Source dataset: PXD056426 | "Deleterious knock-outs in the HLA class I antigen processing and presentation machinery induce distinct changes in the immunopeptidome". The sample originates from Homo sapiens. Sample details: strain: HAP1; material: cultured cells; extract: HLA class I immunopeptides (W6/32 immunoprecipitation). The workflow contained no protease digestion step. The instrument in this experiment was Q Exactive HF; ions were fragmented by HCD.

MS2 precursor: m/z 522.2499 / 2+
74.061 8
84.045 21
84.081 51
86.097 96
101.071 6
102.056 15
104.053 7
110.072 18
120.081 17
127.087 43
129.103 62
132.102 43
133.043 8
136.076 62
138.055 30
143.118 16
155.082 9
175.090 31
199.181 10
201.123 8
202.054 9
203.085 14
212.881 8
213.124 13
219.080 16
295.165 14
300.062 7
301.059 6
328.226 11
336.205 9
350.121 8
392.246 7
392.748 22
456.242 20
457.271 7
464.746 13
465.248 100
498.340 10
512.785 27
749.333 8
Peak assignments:
84.045	immonium E-H2O
84.081	immonium K-NH3
86.097	immonium L/I
102.056	immonium E
104.053	immonium M
132.102	y1+
136.076	immonium Y
155.082	b2-CH4SO+
219.080	b2+
295.165	y2+
350.121	b3+
749.333	b7+
Proposed sequence: AM(ox)MAKAEYL (possible, 60%); AMM(ox)AKAEYL (possible, 40%)
Positional isomers that this scan does not fully resolve.
Observed mass: 1042.485 Da